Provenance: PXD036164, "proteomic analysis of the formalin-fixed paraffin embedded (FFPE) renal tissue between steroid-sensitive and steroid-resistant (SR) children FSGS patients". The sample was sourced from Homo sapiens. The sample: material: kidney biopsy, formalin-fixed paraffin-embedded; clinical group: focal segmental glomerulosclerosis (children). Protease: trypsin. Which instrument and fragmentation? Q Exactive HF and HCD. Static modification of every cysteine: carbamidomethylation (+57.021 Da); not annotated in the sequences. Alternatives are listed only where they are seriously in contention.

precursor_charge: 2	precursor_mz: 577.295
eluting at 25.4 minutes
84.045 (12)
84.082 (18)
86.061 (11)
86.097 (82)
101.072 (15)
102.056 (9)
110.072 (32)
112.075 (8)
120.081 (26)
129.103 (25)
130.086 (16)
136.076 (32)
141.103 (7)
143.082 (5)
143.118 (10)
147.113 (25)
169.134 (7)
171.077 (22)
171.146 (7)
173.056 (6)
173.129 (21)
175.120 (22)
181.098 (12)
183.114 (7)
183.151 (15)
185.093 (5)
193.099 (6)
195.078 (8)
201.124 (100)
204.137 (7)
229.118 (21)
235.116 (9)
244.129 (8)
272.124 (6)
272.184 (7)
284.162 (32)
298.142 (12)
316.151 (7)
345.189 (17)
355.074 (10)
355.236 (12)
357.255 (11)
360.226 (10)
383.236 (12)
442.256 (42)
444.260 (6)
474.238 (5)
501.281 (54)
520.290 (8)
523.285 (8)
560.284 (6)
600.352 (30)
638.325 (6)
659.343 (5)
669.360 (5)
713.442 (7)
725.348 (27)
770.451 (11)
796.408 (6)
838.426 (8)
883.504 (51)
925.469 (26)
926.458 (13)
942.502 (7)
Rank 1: DISLSDYK[+27.9949]GK (90%)
PTMs: formylation on K8
Formula: C50H80N12O19
Monoisotopic mass: 1152.5663 Da
Share of listed intensity explained: 40%
Bonds covered: 8 of 9
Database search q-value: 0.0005
Source protein: Peroxiredoxin-1 (PRDX1, Q06830)
Position in protein: 28-37
Species: Homo sapiens
Measured neutral mass: 1152.575 Da
Labelled peaks:
* 84.082 = imm K-NH3
* 86.097 = imm L/I
* 129.103 = y1-H2O
* 130.086 = y1-NH3
* 136.076 = imm Y
* 147.113 = y1
* 201.124 = a2
* 204.137 = y2
* 229.118 = b2
* 298.142 = b3-H2O
* 316.151 = b3
* 360.226 = y3
* 523.285 = y4
* 638.325 = y5
* 725.348 = y6
* 838.426 = y7
* 925.469 = y8